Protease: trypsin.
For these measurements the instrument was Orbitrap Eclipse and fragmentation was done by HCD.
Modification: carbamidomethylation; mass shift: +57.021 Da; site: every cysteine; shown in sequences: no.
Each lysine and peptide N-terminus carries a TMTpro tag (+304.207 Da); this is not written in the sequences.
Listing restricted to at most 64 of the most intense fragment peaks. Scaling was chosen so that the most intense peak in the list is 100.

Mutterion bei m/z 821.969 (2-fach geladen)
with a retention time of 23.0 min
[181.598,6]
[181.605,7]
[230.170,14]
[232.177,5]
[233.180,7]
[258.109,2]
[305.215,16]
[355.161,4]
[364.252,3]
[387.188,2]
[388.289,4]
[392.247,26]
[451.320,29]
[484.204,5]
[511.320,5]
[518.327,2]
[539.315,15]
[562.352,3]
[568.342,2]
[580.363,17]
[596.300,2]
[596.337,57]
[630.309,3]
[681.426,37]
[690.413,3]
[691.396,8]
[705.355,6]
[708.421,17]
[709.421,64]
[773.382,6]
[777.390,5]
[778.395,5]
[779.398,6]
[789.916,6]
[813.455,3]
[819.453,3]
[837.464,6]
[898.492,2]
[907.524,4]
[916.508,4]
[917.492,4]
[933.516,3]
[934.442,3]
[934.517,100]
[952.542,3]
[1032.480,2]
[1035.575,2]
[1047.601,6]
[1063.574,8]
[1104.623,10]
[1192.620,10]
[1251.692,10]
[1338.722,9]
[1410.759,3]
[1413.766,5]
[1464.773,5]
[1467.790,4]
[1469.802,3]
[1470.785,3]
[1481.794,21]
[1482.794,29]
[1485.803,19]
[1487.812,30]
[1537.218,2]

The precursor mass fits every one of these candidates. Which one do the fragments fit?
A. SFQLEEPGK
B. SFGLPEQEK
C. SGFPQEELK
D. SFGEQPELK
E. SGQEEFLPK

It's B: SFGLPEQEK. Matched fragment ions of the b and y series: 6 for A, 14 for B, 6 for C, 8 for D and 4 for E.

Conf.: 0.99
Fragment matches: 258.11 is internal-EQ, 305.22 is tag ion, 355.16 is internal-PEQ, 364.25 is a1, 392.25 is b1, 451.32 is y1, 484.20 is internal-PEQE, 511.32 is a2, 539.32 is b2, 562.35 is y2-18, 568.34 is a3, 580.36 is y2, 596.34 is b3, 681.43 is a4, 690.41 is y3-18, 708.42 is y3, 709.42 is b4, 813.46 is parent-17^2+, 819.45 is y4-18, 837.46 is y4, 916.51 is y5-18, 934.52 is y5, 1035.58 is a7, 1047.60 is y6, 1063.57 is b7, 1104.62 is y7, 1192.62 is b8, 1251.69 is y8